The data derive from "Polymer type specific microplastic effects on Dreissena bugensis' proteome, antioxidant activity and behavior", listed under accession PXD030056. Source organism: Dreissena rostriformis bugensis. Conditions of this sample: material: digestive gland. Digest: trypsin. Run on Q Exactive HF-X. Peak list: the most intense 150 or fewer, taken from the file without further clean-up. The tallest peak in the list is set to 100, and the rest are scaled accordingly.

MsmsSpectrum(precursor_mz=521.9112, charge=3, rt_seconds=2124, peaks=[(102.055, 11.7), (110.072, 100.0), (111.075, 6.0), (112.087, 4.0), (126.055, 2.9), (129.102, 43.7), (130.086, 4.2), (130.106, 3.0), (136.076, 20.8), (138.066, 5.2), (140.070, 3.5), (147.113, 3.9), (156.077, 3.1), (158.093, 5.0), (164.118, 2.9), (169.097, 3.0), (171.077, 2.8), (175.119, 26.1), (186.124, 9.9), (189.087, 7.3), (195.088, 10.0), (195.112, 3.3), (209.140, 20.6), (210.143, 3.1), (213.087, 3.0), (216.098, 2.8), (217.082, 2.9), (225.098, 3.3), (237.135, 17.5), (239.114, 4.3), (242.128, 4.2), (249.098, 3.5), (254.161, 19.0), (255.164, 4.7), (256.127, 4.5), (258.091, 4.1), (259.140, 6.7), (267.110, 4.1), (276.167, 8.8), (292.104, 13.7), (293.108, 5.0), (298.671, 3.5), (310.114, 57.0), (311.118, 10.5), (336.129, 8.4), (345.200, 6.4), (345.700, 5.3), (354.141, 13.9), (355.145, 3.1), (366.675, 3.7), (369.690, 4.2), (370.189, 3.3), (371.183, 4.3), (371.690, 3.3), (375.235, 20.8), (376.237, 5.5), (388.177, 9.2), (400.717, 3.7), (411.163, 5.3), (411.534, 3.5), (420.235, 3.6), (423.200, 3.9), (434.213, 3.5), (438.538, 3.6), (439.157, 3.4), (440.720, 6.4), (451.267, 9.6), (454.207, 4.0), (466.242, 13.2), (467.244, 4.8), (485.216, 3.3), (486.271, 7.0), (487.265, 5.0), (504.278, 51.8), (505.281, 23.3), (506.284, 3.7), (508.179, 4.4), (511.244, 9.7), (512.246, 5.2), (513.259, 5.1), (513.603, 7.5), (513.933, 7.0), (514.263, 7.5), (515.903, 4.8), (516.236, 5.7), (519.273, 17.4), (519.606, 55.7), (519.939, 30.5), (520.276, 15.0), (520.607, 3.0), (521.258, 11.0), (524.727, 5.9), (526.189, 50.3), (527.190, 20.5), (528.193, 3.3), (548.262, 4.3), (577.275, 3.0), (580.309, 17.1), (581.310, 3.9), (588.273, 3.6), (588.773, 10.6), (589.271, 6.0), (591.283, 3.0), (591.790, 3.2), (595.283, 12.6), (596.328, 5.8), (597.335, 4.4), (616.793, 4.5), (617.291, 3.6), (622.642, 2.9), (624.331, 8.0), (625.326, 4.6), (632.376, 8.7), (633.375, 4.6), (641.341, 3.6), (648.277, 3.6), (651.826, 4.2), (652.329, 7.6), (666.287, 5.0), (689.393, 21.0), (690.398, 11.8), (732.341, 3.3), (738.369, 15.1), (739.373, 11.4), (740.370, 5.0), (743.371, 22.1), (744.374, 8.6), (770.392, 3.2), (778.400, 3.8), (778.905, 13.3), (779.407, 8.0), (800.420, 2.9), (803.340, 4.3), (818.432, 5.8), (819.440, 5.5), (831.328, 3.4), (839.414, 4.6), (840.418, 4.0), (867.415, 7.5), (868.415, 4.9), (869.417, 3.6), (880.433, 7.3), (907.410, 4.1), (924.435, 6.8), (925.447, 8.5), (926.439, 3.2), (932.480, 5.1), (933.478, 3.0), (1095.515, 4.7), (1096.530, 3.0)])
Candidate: ETTHSQHYELYR
Match confidence: 99%
PTMs: none
Precursor mass error: +0.3 ppm
Explained intensity: 22%
Bonds covered: 7 of 11
Precursor neutral mass: 1562.712 Da
Fragment matches: 102.055 -> a(1), 110.072 -> imm H, 111.075 -> imm H isotope, 112.087 -> imm R-NH3, 136.076 -> imm Y, 158.093 -> y(1)-NH3, 175.119 -> y(1), 213.087 -> b(2)-H2O, 411.534 -> y(9)^3+, 440.720 -> y(6)^2+, 451.267 -> y(3), 454.207 -> THSQ internal, 515.903 -> precursor-H2O^3+, 516.236 -> precursor-NH3^3+, 548.262 -> y(8)^2+, 580.309 -> y(4), 581.310 -> y(4) isotope, 616.793 -> y(9)^2+, 617.291 -> y(9)^2+ isotope, 666.287 -> b(6)-H2O, 743.371 -> y(5), 744.374 -> y(5) isotope, 803.340 -> b(7)-H2O, 880.433 -> y(6), 1095.515 -> y(8)
Probable co-eluting peptide: SEHGDPRPC(cam)LNEGKEVTR (4+, m/z 521.00): 217.082 -> b(2), 276.167 -> y(2), 354.141 -> b(3), 375.235 -> y(3), 411.163 -> b(4), 504.278 -> y(4), 526.189 -> b(5), 632.376 -> y(5), 689.393 -> y(6), 818.432 -> y(7), 932.480 -> y(8)